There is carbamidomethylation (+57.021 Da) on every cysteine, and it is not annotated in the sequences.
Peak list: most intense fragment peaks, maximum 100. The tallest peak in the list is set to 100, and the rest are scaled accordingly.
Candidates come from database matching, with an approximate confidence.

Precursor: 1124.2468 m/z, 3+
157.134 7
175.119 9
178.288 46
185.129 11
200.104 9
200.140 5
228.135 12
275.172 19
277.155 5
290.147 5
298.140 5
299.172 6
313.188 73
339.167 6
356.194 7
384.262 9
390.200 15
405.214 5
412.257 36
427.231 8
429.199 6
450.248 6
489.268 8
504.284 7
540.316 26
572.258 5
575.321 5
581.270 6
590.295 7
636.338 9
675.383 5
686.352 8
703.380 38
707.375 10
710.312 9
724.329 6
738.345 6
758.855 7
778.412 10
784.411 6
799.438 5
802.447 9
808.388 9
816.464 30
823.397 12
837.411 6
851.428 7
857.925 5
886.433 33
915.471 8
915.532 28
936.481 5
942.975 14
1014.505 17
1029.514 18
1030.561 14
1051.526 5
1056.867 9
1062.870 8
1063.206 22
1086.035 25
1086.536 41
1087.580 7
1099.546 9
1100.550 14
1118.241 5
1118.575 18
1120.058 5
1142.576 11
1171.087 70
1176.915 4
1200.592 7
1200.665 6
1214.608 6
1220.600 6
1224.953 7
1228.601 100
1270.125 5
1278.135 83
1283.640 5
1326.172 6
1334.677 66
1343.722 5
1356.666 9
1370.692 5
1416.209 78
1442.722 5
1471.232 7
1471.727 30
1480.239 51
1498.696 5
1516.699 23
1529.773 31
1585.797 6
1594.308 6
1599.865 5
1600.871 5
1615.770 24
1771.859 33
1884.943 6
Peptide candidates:
1) IAQVQYLVDGLE[Methyl]E[Methyl]IGVVCQQAGGHAAFVDAGK [90%]
Chemical formula: C149H236N40O47S | Error: +4.7 ppm | Intensity explained: 84% | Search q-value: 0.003 | From protein: Tryptophanase (tnaA, Q8XB34) | Stretches of unproven order: I1-A2, A30-K32
Fragment annotation:
275.172: y_3
390.200: y_4
489.268: y_5
636.338: y_6
707.375: y_7
778.412: y_8
915.471: y_9
1029.514: y_11
1100.550: y_12
1228.601: y_13
1356.666: y_14
1516.699: y_15
758.855: y_15++
1615.770: y_16
808.388: y_16++
857.925: y_17++
1771.859: y_18
886.433: y_18++
1884.943: y_19
942.975: y_19++
1014.505: y_20++
1086.035: y_21++
1142.576: y_22++
1171.087: y_23++
1278.135: y_25++
1334.677: y_26++
1416.209: y_27++
1480.239: y_28++
1529.773: y_29++
1062.870: y_30+++
185.129: b_2
313.188: b_3
412.257: b_4
540.316: b_5
703.380: b_6
816.464: b_7
915.532: b_8
1030.561: b_9
1087.580: b_10
1200.665: b_11
1343.722: b_12
1599.865: b_14
1498.696: y_15-H2O
1326.172: y_26-NH3++
1471.232: y_28-H2O++
1471.727: y_28-NH3++
686.352: b_6-NH3
799.438: b_7-NH3
157.134: a_2
384.262: a_4
675.383: a_6
1118.241: p-H2O+++
1118.575: p-NH3+++
200.104: int AQ
200.140: int QV-CO
228.135: int QV
277.155: int YL
299.172: int AQV
356.194: int QVQ
405.214: int QYL
427.231: int AQVQ
429.199: int DGLE[Methyl]
504.284: int VQYL
1063.206: y_30+++ isotope
1086.536: y_21++ isotope
1600.871: b_14 isotope

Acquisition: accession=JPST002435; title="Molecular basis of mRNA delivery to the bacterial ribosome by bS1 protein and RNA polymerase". The sample was prepared from Escherichia coli. The proteins had been digested by trypsin. These are HCD spectra acquired on Orbitrap Fusion Lumos.